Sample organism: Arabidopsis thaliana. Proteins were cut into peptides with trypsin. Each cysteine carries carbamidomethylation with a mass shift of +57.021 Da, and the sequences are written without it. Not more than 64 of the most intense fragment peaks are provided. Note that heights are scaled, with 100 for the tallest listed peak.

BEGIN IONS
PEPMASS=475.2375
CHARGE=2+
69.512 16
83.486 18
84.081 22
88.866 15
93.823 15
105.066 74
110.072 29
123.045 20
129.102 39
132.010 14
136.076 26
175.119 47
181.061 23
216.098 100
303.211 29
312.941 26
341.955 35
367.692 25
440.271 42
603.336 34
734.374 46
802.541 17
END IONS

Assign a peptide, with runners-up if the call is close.
SQMYHKR
Match confidence: confident
Runners-up: nothing close

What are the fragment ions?
216.098 -> b2 | 175.119 -> y1 | 734.374 -> y5 | 440.271 -> y3 | 603.336 -> y4 | 110.072 -> imm H | 303.211 -> y2 | 136.076 -> imm Y | 367.692 -> y5++ | 84.081 -> imm K-NH3